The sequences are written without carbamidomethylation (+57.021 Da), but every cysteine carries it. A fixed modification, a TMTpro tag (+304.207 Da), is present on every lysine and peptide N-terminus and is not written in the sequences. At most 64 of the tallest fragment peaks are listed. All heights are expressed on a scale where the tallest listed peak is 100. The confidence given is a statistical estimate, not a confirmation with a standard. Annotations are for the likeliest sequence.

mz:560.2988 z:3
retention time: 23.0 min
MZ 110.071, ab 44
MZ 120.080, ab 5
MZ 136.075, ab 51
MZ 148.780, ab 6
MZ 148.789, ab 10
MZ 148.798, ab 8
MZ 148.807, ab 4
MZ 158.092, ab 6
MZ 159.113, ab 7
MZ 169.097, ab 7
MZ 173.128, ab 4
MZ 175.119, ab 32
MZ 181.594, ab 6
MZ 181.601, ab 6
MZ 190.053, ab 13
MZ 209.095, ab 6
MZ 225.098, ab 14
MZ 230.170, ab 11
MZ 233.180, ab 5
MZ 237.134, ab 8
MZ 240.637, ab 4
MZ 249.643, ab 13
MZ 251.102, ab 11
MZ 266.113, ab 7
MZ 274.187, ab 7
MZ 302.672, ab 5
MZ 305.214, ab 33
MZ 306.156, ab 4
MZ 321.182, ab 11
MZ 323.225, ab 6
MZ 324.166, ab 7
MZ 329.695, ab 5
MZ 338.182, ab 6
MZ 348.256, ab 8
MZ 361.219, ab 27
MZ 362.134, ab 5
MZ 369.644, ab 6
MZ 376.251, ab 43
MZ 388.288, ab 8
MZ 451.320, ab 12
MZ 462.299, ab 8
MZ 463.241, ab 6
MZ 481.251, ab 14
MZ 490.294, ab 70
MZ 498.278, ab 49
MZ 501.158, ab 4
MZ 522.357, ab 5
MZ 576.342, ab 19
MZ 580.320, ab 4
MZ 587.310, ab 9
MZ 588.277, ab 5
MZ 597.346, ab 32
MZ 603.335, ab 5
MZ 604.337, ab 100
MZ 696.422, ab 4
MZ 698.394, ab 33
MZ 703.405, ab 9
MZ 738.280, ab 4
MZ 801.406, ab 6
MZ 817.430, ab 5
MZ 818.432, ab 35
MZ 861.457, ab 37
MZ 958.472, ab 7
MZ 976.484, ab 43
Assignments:
175.119 → y1 +R
274.187 → y2 +V
361.219 → y3 +S
498.278 → y4 +H
249.643 → y4++
597.346 → y5 +V
698.394 → y6 +T
861.457 → y7 +Y
976.484 → y8 +D
376.251 → b1 +A
490.294 → b2 +N
604.337 → b3 +N
703.405 → b4 +V
818.432 → b5 +D
158.092 → y1-NH3
481.251 → y4-NH3
240.637 → y4-H2O++
580.320 → y5-NH3
958.472 → y8-H2O
587.310 → b3-NH3
801.406 → b5-NH3
348.256 → a1
462.299 → a2
576.342 → a3
225.098 → int(HS)
237.134 → int(VH)
306.156 → int(VHS-H2O)
324.166 → int(VHS)
338.182 → int(TVH)
110.071 → Imm-H
136.075 → Imm-Y
305.214 → whole tag
Possible identities:
1) ANNVDYTVHSVR | 99%
Mods: only the fixed ones | Formula: C66[13C]7H116N20[15N]2O23 | Monoisotopic mass: 1677.8759 Da | Precursor error: -0.8 ppm | Explained intensity: 79% | Backbone bonds with an ion: 11 of 11 | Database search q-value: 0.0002 | Protein: Tripeptidyl-peptidase 2 (Tpp2, Q64514) | Protein positions: 468-479

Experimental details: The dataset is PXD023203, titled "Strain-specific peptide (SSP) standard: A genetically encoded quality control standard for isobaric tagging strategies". The sample was taken from Mus musculus. Mouse liver proteins digested with trypsin, peptides labelled with TMTpro 16-plex, pooled 1:1 across channels, C18 SPE; Orbitrap Eclipse LC-MS with hrMS2, SPS-MS3 or RTS-MS3 acquisition, with or without FAIMS. Sample conditions: material: liver; mixed channels: liver from 8 mouse strains (129S1/SvImJ, A/J, C57BL/6J, CAST/EiJ, NOD/ShiLtJ, NZO/HlLtJ, PWK/PhJ, WSB/EiJ). The digestion used trypsin. Precursors were fragmented using HCD; instrument: Orbitrap Eclipse.